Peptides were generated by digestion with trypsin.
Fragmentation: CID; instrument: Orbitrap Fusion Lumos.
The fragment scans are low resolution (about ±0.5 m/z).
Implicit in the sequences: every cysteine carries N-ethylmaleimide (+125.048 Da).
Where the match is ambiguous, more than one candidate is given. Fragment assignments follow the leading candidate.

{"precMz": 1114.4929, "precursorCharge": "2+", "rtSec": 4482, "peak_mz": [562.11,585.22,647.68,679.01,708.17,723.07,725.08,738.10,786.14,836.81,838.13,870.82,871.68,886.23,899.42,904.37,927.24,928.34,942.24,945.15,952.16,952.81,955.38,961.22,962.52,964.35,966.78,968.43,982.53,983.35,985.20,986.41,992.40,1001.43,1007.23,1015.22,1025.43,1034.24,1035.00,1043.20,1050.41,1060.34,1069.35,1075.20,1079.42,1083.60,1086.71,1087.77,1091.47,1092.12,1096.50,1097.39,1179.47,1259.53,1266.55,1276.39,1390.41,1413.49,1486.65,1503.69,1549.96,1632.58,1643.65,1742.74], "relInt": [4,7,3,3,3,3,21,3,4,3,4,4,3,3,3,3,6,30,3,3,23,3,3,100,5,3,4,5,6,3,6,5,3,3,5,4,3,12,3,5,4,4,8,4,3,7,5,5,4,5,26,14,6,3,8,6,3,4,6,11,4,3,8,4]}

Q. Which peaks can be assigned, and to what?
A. 562.11: y5 | 725.08: y6 | 952.16: y8 | 1179.47: y10 | 1266.55: y11 | 1413.49: y12 | 1643.65: y14 | 1742.74: y15 | 585.22: b6 | 1276.39: b12 | 1390.41: b13 | 1503.69: b14 | 708.17: y6-NH3 | 945.15: b9-NH3 | 1259.53: b12-NH3 | 1486.65: b14-NH3

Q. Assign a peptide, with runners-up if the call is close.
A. DANANVDDFSNINIYNGDEK [99%]

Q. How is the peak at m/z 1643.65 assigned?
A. m/z 1643.65 is labelled y14, which refers to the last 14 residues (DDFSNINIYNGDEK), charge 1+.